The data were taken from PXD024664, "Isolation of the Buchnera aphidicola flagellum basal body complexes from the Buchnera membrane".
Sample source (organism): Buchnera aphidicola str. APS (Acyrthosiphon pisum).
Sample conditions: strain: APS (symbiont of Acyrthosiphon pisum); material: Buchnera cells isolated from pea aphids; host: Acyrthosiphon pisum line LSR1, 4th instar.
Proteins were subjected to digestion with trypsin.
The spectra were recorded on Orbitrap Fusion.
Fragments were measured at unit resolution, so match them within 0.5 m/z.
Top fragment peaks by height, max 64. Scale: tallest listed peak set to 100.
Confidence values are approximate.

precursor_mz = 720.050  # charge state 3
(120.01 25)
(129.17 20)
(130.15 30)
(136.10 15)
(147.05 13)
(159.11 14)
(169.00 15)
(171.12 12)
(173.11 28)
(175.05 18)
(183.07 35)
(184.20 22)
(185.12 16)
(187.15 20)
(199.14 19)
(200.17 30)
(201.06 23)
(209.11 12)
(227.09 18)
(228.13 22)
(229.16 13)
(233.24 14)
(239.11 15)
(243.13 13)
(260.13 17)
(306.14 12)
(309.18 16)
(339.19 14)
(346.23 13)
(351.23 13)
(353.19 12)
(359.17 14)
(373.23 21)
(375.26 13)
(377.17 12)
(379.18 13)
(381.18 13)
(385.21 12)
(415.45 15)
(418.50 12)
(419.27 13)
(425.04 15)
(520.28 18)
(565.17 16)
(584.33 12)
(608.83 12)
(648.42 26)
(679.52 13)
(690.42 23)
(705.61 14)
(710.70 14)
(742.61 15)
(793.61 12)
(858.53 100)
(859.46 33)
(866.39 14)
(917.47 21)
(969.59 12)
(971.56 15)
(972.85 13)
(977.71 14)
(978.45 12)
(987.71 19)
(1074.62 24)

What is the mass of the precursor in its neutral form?
It is 2157.128 Da, since (m/z − 1.00728) × 3 gives that value.

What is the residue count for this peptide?
Residues: 18.

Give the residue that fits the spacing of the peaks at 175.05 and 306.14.
Gap: 131.09 | Match: methionine (M) | Residue mass: 131.04

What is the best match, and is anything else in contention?
NLDKNWSILSEPIQTIMR, 99%

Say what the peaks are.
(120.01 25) none
(129.17 20) none
(130.15 30) none
(136.10 15) none
(147.05 13) none
(159.11 14) W immonium
(169.00 15) none
(171.12 12) none
(173.11 28) none
(175.05 18) y1
(183.07 35) none
(184.20 22) none
(185.12 16) none
(187.15 20) none
(199.14 19) none
(200.17 30) a2
(201.06 23) none
(209.11 12) none
(227.09 18) none
(228.13 22) b2
(229.16 13) none
(233.24 14) none
(239.11 15) none
(243.13 13) none
(260.13 17) none
(306.14 12) y2
(309.18 16) none
(339.19 14) none
(346.23 13) none
(351.23 13) none
(353.19 12) none
(359.17 14) none
(373.23 21) none
(375.26 13) none
(377.17 12) none
(379.18 13) none
(381.18 13) none
(385.21 12) none
(415.45 15) none
(418.50 12) none
(419.27 13) y3
(425.04 15) none
(520.28 18) y4
(565.17 16) none
(584.33 12) none
(608.83 12) none
(648.42 26) y5
(679.52 13) none
(690.42 23) none
(705.61 14) none
(710.70 14) none
(742.61 15) none
(793.61 12) none
(858.53 100) y7 or b7
(859.46 33) none
(866.39 14) none
(917.47 21) none
(969.59 12) y8-18
(971.56 15) b8
(972.85 13) none
(977.71 14) none
(978.45 12) none
(987.71 19) y8
(1074.62 24) y9